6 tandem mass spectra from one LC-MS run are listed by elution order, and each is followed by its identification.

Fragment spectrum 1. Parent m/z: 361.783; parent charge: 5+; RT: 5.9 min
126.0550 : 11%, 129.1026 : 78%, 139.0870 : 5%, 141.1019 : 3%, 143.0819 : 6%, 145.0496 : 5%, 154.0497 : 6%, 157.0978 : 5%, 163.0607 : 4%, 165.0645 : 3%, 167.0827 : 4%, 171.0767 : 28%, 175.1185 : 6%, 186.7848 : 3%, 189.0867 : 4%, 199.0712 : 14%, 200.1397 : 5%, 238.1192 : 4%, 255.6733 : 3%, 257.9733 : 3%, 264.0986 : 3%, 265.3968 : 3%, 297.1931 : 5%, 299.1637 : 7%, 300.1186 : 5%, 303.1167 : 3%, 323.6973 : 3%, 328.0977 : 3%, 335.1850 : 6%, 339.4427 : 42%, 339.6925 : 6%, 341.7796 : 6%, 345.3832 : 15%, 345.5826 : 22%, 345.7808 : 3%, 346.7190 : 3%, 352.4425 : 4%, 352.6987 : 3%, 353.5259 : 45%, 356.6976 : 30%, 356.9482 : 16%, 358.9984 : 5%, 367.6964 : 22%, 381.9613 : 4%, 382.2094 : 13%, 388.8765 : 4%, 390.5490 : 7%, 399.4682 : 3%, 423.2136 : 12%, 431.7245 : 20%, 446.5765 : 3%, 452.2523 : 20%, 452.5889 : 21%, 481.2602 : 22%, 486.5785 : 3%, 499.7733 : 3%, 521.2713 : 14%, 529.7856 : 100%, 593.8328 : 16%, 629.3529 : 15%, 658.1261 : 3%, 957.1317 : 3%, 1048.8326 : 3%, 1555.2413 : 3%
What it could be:
  ESM(+15.99)SPAKPVQHHRER: 99%
Chemical formula: C74H121N27O24S
Calculated monoisotopic mass: 1803.8798 Da
Backbone bonds with an ion: 9 of 14
Protein: Sclerostin domain-containing protein 1 (SOSTDC1, Q6X4U4)
Order taken from the database: E1-S4, H12-E14
Assignments:
y_1 +R	175.1185
y_4(2+) +HRE	299.1637
y_5(2+) +H	367.6964
y_6(2+) +Q	431.7245
y_7(2+) +V	481.2602
y_8(2+) +P	529.7856
y_8(3+)	353.5259
y_9(2+) +K	593.8328
y_10(2+) +A	629.3529
y_11(3+) +P	452.2523
y_6-NH3(2+)	423.2136
y_8-NH3(2+)	521.2713
b_2-H2O	199.0712
b_3-CH4SO	300.1186
a_2	189.0867
int AK	200.1397
int PAK	297.1931
y_11(3+) M+1	452.5889

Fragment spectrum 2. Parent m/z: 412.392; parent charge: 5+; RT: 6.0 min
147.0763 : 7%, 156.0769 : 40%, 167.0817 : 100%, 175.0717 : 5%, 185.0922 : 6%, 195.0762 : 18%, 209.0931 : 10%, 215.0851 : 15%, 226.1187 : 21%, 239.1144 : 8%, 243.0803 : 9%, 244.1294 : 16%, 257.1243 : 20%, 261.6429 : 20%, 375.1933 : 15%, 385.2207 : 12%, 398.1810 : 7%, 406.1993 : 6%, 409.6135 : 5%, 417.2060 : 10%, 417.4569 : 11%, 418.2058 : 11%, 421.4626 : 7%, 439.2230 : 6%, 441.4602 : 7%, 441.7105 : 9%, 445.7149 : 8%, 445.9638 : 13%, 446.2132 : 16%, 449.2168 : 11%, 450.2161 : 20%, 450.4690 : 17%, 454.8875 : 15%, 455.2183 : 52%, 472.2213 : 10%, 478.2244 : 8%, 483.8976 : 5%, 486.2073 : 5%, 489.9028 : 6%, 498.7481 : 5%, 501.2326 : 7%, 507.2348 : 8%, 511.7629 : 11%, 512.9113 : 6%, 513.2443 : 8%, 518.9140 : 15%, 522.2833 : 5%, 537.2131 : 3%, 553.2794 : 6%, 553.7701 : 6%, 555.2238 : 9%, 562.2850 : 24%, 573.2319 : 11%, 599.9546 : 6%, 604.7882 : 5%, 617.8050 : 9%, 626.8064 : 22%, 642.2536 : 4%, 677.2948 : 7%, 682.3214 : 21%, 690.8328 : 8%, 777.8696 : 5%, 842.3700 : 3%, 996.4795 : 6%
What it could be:
  EMDKSSQETQRSEHKTH: 99%
Chemical formula: C81H132N28O33S
Calculated monoisotopic mass: 2056.9232 Da
Backbone bonds with an ion: 11 of 16
Protein: Perilipin-2 (PLIN2, Q99541)
Order taken from the database: E1-M2, D3-K4, Q10-E13
Assignments:
y_1 +H	156.0769
y_2 +T	257.1243
y_3 +K	385.2207
y_4 +H	522.2833
y_4(2+)	261.6429
y_8(2+)	511.7629
y_9(2+) +T	562.2850
y_9(3+)	375.1933
y_10(2+) +E	626.8064
y_10(3+)	418.2058
y_11(2+) +Q	690.8328
y_12(3+) +S	489.9028
y_13(2+) +S	777.8696
y_13(3+)	518.9140
y_15(3+) +DK	599.9546
y_2-H2O	239.1144
y_9-H2O(2+)	553.2794
y_9-NH3(2+)	553.7701
y_10-H2O(2+)	617.8050
y_11-NH3(2+)	682.3214
b_2-H2O	243.0803
b_4-H2O	486.2073
b_5-H2O	573.2319

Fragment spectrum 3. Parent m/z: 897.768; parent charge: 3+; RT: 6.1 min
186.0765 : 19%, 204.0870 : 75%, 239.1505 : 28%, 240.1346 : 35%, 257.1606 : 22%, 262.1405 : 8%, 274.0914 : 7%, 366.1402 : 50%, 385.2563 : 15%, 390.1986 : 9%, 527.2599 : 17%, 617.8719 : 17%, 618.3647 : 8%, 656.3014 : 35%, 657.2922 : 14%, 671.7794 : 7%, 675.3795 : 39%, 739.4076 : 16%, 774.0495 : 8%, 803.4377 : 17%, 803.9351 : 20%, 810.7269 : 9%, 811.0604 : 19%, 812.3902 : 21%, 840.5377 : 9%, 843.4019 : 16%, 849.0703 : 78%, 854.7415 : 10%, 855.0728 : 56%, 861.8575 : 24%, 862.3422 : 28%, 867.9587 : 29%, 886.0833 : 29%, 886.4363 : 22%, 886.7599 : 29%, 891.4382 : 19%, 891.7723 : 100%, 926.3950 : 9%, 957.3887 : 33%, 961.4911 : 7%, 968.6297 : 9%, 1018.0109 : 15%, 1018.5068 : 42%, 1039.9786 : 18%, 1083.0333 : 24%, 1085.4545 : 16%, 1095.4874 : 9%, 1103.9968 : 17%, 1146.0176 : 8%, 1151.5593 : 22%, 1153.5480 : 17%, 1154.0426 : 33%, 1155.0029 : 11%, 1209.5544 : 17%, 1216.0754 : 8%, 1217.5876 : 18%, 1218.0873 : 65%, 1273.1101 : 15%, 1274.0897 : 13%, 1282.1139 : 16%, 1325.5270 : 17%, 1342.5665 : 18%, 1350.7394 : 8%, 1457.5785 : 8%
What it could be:
  KQKVEKVKHEDQQ(+0.98)QGEDEHQDK: 90%
  KQKVEKVKHEDQ(+0.98)QQGEDEHQDK: 5%
Chemical formula: C111H179N35O43
Calculated monoisotopic mass: 2690.2896 Da
Backbone bonds with an ion: 16 of 21
Protein: Beta-casein (CSN2, P05814)
Order taken from the database: V4-E5, K6-V7, H9-E10, G15-D17
Assignments for the leading candidate:
y_2 +DK	262.1405
y_3 +Q	390.1986
y_4 +H	527.2599
y_5 +E	656.3014
y_8 +GED	957.3887
y_9 +Q	1085.4545
y_11 +QQ(+0.98)	1342.5665
y_11(2+)	671.7794
y_12 +D	1457.5785
y_14(2+) +HE	862.3422
y_15(2+) +K	926.3950
y_17(2+) +KV	1039.9786
y_19(2+) +VE	1154.0426
y_20(2+) +K	1218.0873
y_20(3+)	812.3902
y_21(2+) +Q	1282.1139
y_21(3+)	855.0728
b_2 +KQ	257.1606
b_3 +K	385.2563
b_7	840.5377
b_8 +K	968.6297
b_10(2+) +HE	617.8719
b_11(2+) +D	675.3795
b_12(2+) +Q	739.4076
b_13(2+) +Q(+0.98)	803.9351
b_14(2+) +Q	867.9587
b_17(2+) +GED	1018.5068
b_18(2+) +E	1083.0333
b_19(2+) +H	1151.5593
b_21(2+) +QD	1273.1101
y_11-NH3	1325.5270
y_18-H2O(2+)	1095.4874
y_20-NH3(2+)	1209.5544
b_2-H2O	239.1505
b_2-NH3	240.1346
p-H2O(3+)	891.7723

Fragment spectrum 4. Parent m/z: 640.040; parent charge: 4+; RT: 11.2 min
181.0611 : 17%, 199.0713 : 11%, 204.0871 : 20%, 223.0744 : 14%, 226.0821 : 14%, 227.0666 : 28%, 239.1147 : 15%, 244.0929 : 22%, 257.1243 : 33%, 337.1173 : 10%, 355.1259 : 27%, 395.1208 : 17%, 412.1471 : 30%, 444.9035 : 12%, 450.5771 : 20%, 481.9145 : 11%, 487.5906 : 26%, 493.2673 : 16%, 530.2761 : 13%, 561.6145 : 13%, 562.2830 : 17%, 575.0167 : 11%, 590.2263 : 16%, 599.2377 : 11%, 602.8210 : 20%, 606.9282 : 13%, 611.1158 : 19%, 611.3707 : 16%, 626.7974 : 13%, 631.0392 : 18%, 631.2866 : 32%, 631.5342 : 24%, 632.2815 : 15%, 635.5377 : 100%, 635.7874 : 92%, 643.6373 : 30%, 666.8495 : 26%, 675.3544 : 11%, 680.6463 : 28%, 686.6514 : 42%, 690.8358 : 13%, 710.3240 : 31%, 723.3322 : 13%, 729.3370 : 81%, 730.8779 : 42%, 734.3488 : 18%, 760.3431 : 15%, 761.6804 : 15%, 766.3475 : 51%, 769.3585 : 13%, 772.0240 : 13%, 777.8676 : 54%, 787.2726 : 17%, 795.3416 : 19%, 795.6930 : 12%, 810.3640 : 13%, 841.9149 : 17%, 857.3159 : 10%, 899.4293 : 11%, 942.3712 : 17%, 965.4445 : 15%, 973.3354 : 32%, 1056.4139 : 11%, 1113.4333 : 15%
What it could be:
  QDQGAEMDKSSQETQRSEHKTH: 99%
Chemical formula: C100H161N35O42S
Calculated monoisotopic mass: 2556.1259 Da
Backbone bonds with an ion: 14 of 21
Protein: Perilipin-2 (PLIN2, Q99541)
Order taken from the database: T14-K20, T21-H22
Assignments:
y_2 +TH	257.1243
y_9(2+)	562.2830
y_10(2+) +E	626.7974
y_11(2+) +Q	690.8358
y_12(2+) +S	734.3488
y_13(2+) +S	777.8676
y_14(2+) +K	841.9149
y_14(3+)	561.6145
y_15(2+) +D	899.4293
y_16(3+) +M	643.6373
y_17(3+) +E	686.6514
y_18(3+) +A	710.3240
y_19(3+) +G	729.3370
y_20(3+) +Q	772.0240
y_21(3+) +D	810.3640
b_2 +QD	244.0929
y_2-H2O	239.1147
y_13-NH3(2+)	769.3585
b_2-H2O	226.0821
b_2-NH3	227.0666
b_3-NH3	355.1259
b_4-NH3	412.1471
b_8-H2O	857.3159
p-H2O(4+)	635.5377
p-NH3(4+)	635.7874

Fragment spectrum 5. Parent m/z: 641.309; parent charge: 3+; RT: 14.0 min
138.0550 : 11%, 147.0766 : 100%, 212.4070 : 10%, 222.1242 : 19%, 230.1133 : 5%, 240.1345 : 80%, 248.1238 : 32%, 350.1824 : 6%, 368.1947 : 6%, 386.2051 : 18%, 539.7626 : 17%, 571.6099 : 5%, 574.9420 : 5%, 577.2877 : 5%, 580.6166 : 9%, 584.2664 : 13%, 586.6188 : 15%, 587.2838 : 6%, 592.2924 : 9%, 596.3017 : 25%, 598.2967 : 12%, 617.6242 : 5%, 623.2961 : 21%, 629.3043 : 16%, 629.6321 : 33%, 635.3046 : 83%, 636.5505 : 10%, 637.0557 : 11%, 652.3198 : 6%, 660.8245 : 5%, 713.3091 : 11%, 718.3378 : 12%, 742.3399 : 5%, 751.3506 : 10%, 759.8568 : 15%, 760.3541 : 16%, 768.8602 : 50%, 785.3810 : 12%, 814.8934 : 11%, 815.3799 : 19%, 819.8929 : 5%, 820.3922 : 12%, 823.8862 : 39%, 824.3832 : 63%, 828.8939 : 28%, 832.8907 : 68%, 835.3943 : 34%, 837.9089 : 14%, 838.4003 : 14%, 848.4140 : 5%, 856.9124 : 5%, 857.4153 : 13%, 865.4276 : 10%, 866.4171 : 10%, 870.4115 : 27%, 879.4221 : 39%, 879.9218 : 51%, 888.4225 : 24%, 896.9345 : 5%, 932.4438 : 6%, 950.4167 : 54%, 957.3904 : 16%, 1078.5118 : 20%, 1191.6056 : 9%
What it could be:
  EKQTDEIKDTRNESTQ: 99%
Chemical formula: C76H128N24O34
Calculated monoisotopic mass: 1920.9025 Da
Backbone bonds with an ion: 11 of 15
Protein: Alpha-S1-casein (CSN1S1, P47710)
Order taken from the database: T10-S14
Assignments:
y_1 +Q	147.0766
y_2 +T	248.1238
y_7	835.3943
y_8 +D	950.4167
y_9 +K	1078.5118
y_9(2+)	539.7626
y_10 +I	1191.6056
y_10(2+)	596.3017
y_11(2+) +E	660.8245
y_12(2+) +D	718.3378
y_13(2+) +T	768.8602
y_14(2+) +Q	832.8907
y_15(2+) +K	896.9345
y_15(3+)	598.2967
b_3 +EKQ	386.2051
b_14(2+)	837.9089
b_15(2+) +T	888.4225
y_2-H2O	230.1133
y_13-H2O(2+)	759.8568
y_13-NH3(2+)	760.3541
y_14-H2O(2+)	823.8862
y_14-NH3(2+)	824.3832
b_2-H2O	240.1345
b_3-H2O	368.1947
b_5-H2O	584.2664
b_6-H2O	713.3091
b_13-H2O(2+)	785.3810
b_14-H2O(2+)	828.8939
b_15-H2O(2+)	879.4221
b_15-NH3(2+)	879.9218
p-H2O(3+)	635.3046

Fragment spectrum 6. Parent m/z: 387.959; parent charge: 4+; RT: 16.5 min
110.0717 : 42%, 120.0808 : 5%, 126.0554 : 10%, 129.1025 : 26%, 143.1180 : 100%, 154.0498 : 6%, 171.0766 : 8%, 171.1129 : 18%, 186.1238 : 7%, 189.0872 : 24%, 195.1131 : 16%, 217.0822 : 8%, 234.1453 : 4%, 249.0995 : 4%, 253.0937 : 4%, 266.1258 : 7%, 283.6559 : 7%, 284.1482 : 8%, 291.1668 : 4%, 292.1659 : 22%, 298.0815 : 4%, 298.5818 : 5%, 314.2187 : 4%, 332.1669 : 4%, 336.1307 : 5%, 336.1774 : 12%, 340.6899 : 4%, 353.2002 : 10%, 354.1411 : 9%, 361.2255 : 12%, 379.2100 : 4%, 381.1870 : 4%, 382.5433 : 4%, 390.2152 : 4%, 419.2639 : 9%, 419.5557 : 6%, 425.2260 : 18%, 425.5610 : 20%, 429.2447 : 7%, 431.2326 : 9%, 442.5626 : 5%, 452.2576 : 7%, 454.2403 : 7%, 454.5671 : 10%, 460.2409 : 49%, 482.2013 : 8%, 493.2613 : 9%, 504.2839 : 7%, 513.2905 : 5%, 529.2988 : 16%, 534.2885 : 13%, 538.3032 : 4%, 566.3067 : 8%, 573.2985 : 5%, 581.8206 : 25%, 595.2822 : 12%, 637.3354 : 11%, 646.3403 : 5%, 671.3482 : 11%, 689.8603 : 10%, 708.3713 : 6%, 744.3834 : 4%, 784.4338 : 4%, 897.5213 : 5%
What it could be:
  AVSEHQLLHDKGKS: 99%
Chemical formula: C66H109N21O22
Calculated monoisotopic mass: 1547.8056 Da
Backbone bonds with an ion: 12 of 13
Protein: Parathyroid hormone-related protein (PTHLH, P12272)
Order taken from the database: K13-S14
Assignments:
y_2 +KS	234.1453
y_3 +G	291.1668
y_4 +K	419.2639
y_5 +D	534.2885
y_6 +H	671.3482
y_6(2+)	336.1774
y_7 +L	784.4338
y_8 +L	897.5213
y_9(2+) +Q	513.2905
y_10(2+) +H	581.8206
y_11(2+) +E	646.3403
y_11(3+)	431.2326
y_12(2+) +S	689.8603
y_12(3+)	460.2409
y_13(3+) +V	493.2613
b_2 +AV	171.1129
y_9-H2O(2+)	504.2839
y_11-H2O(2+)	637.3354
a_2	143.1180
int KG	186.1238
int SE-CO	189.0872
int SE	217.0822
int HD	253.0937
int HQ	266.1258
int KGK	314.2187
int SEH-H2O	336.1307
int SEH	354.1411
int HQL	379.2100
int HDK	381.1870
int DKGK	429.2447
int SEHQ	482.2013
imm. H	110.0717

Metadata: Derived from Homo sapiens. The study asks whether peptides from dietary cow's milk proteins pass into human breast milk. Breast milk from mothers drinking a cup of bovine milk daily was compared, in blinded assays, with milk from mothers on a strict dairy-free diet, using LC-MS/MS peptide identification alongside Western blot and ELISA. Breast milk peptide extracts analysed by HPLC-high resolution MS/MS on a Q Exactive instrument; peptides matched to bovine milk proteins. Recorded for this sample: material: breast milk. The data were collected using HCD fragmentation.